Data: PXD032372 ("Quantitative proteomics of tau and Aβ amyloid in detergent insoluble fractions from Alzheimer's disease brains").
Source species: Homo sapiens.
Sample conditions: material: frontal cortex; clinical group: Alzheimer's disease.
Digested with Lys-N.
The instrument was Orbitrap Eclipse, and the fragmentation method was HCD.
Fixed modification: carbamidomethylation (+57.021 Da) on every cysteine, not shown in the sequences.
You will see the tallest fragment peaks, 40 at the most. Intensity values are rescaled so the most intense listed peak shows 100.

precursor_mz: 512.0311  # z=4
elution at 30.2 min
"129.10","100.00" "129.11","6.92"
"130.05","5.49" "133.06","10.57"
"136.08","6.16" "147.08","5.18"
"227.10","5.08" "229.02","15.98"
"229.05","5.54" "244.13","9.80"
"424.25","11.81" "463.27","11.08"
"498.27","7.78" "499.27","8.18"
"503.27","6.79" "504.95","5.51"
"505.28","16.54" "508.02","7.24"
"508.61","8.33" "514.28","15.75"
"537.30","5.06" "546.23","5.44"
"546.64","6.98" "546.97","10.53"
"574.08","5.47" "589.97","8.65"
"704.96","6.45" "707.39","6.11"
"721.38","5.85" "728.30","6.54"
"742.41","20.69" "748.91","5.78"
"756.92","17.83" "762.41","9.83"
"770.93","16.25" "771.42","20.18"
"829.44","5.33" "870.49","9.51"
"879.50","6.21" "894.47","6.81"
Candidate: KCNRILDRKGEAVPFKN, probability 90%
Modified residues: only the fixed ones | Chemical formula: C88H149N29O25S | Calculated mass: 2044.1000 Da | Mass error: -2.3 ppm | Intensity explained: 30% | Bonds covered: 4 of 16 | Source protein: Plasma membrane calcium-transporting ATPase 4 (ATP2B4, P23634) | Protein's organism: Homo sapiens | Neutral mass: 2044.095 Da | Order not shown by the fragments: K1-A12, F15-K16
Fragment annotation: 133.06 y1 +N, 505.28 y4 +PFK, 721.38 b12 2+, 770.93 b13 2+ +V, 514.28 b13 3+, 546.64 b14 3+ +P, 244.13 y2-NH3, 870.49 y15-NH3 2+, 762.41 b13-NH3 2+, 129.11 Imm-R, 546.97 b14 3+ isotope, 771.42 b13 2+ isotope